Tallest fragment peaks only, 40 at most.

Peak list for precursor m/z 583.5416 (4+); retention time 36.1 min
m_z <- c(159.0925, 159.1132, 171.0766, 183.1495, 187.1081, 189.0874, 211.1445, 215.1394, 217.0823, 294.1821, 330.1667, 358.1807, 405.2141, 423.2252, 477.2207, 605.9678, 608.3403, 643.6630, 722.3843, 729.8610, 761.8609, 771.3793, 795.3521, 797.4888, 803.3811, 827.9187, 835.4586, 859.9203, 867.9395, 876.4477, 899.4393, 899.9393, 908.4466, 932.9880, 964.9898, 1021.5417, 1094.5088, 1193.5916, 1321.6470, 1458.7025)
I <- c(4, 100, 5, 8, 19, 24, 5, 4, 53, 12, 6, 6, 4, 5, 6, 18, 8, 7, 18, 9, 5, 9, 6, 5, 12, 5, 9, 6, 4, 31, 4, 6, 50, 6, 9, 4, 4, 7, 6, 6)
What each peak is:
- 294.1821: y2
- 423.2252: y3
- 608.3403: y5
- 722.3843: y6
- 1021.5417: y8
- 1193.5916: y9
- 1321.6470: y10
- 1458.7025: y11
- 729.8610: y11^2
- 803.3811: y12^2
- 859.9203: y13^2
- 908.4466: y14^2
- 605.9678: y14^3
- 964.9898: y15^2
- 643.6630: y15^3
- 187.1081: b2
- 405.2141: y3-H2O
- 771.3793: y12-CH4SO^2
- 827.9187: y13-CH4SO^2
- 876.4477: y14-CH4SO^2
- 899.4393: y14-H2O^2
- 899.9393: y14-NH3^2
- 932.9880: y15-CH4SO^2
- 159.1132: a2
- 183.1495: int(LP-CO)
- 189.0874: int(SE-CO)
- 211.1445: int(LP)
- 217.0823: int(SE)
- 330.1667: int(SEL)
- 358.1807: int(PIM[+15.9949])
- 795.3521: int(PIM[+15.9949]HQD[+57.0215])
- 159.0925: W immonium
Peptide call: SVSELPIM[+15.9949]HQD[+57.0215]WLNGKEFK
Confidence in the match: 80%
Could also be: SVSELPIM[+15.9949]H[+57.0215]QDWLNGKEFK (confidence 5%)
Precursor neutral mass: 2330.137 Da

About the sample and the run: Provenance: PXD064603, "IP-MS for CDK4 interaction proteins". This sample is of Homo sapiens origin. Conditions of this sample: strain: HEK-293T; material: cells; genotype: Flag-CDK4 overexpression; treatment: anti-Flag immunoprecipitation; time: 48 h after transfection; extract: Flag M2-agarose pull-down, SDS-PAGE. Proteins were cut into peptides with trypsin. Acquisition: HCD on Orbitrap Fusion Lumos.